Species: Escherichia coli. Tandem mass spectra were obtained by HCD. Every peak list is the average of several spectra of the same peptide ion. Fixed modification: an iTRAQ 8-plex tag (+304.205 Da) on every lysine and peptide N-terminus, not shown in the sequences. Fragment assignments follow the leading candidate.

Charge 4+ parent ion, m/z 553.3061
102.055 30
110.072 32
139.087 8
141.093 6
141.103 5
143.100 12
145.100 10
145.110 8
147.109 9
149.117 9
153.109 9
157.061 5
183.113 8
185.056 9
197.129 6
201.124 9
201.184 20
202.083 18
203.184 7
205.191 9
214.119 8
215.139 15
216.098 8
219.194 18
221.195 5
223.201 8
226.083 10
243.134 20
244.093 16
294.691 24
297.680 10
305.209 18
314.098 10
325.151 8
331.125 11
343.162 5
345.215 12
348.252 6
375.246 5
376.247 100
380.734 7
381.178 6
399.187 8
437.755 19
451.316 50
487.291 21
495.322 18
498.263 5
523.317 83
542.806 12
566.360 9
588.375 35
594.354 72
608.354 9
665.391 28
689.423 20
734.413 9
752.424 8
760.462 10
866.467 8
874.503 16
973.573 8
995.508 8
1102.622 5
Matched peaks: 102.055 [immonium E], 110.072 [immonium H], 202.083 [SN internal], 214.119 [VN internal], 215.139 [EL-CO internal], 216.098 [NE-CO internal], 226.083 [NE-H2O internal], 243.134 [EL internal], 244.093 [NE internal], 294.691 [y2++], 305.209 [tag ion], 325.151 [EVN-H2O internal], 331.125 [SNE internal], 343.162 [EVN internal], 345.215 [y3++], 348.252 [a1], 376.247 [b1], 380.734 [y4++], 437.755 [y5++], 451.316 [y1], 487.291 [y6++], 495.322 [a2], 523.317 [b2], 542.806 [y7-H2O++], 566.360 [a3], 588.375 [y2], 594.354 [b3], 608.354 [y8++], 665.391 [b4], 689.423 [y3], 734.413 [b5-H2O], 752.424 [b5], 760.462 [y4], 866.467 [b6], 874.503 [y5], 973.573 [y6], 995.508 [b7], 1102.622 [y7]
Proposed sequence: AFAASNELEVNATHK (very strong)
Molecular formula: C83[13C]14H156N26[15N]2O30; Monoisotopic mass: 2209.1953 Da; Bond coverage: 14 of 14; Protein: Aconitate hydratase A (acnA, P25516); Order taken from the database: none